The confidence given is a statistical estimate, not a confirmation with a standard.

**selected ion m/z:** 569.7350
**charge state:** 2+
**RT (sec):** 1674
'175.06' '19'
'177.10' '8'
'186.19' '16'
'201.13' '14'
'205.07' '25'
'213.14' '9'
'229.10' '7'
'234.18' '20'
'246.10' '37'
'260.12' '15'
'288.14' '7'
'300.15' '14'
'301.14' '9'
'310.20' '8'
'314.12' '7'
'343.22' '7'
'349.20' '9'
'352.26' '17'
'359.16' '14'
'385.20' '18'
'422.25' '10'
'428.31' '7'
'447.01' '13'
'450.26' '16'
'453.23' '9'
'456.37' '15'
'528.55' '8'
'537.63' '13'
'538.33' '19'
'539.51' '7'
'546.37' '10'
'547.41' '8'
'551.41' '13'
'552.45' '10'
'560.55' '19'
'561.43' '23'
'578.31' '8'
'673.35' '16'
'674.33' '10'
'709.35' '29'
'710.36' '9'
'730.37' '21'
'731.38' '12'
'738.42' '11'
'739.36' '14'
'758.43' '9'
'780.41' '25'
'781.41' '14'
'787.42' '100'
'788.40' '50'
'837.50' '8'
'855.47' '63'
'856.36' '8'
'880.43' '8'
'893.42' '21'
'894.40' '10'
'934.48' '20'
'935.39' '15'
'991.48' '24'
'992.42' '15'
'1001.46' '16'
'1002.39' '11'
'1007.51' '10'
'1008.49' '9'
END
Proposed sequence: M(ox)GFGGGYYDR
Reliability: almost certain, 99%
Other contenders: none found
Modified residues: oxidation on M1; Calculated monoisotopic mass: 1137.4549 Da; Bonds covered: 7 of 9; Neutral mass: 1137.455 Da; Stretches of unproven order: G6-Y7, Y8-D9
Peaks accounted for: {"y1 +R": 175.06, "y3 +YD": 453.23, "y5 +GY": 673.35, "y6 +G": 730.37, "y7 +G": 787.42, "y8 +F": 934.48, "y9 +G": 991.48, "b2 +M(ox)G": 205.07, "b3 +F": 352.26, "a2": 177.10, "y6 13C": 731.38, "y7 13C": 788.40, "y8 13C": 935.39, "y9 13C": 992.42}

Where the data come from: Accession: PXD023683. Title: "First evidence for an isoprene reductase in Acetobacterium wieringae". The proteins were cleaved with trypsin. Note that the data were acquired on Orbitrap Fusion Lumos with HCD fragmentation. Fragment m/z values are accurate only to about 0.5.